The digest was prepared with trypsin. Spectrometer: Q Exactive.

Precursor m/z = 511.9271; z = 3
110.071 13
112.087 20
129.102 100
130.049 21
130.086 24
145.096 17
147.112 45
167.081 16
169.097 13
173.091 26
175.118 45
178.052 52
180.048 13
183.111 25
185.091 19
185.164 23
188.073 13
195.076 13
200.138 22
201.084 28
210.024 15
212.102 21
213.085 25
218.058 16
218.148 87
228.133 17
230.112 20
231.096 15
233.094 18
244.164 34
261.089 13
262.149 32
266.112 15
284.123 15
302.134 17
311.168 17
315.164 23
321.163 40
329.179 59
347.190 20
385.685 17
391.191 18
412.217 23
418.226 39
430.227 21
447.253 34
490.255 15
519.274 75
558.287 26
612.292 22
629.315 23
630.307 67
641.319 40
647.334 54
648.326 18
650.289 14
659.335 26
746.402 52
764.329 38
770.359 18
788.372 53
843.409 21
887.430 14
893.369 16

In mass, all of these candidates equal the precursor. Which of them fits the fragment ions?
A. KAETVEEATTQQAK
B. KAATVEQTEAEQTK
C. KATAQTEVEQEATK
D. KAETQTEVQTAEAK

KAETQTEVQTAEAK, option D.

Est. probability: 99%
Assigned peaks: y1-H2O+ (129.10), y1-NH3+ (130.09), int. TA-CO (145.10), y1+ (147.11), int. TA (173.09), b2-NH3+ (183.11), b2+ (200.14), int. AE (201.08), int. TQ-H2O (212.10), int. ET-H2O (213.09), y2+ (218.15), int. VQ (228.13), int. TQ (230.11), int. ET (231.10), int. AET-H2O (284.12), int. AET (302.13), b3-H2O+ (311.17), y6-H2O++ (315.16), b6-H2O++ (321.16), b3+ (329.18), y3+ (347.19), b7-H2O++ (385.69), b4-H2O+ (412.22), y4+ (418.23), b4+ (430.23), y5+ (519.27), b5+ (558.29), y6-H2O+ (629.32), y6-NH3+ (630.31), b6-H2O+ (641.32), y6+ (647.33), b6+ (659.34), y7+ (746.40), b7-H2O+ (770.36), b7+ (788.37)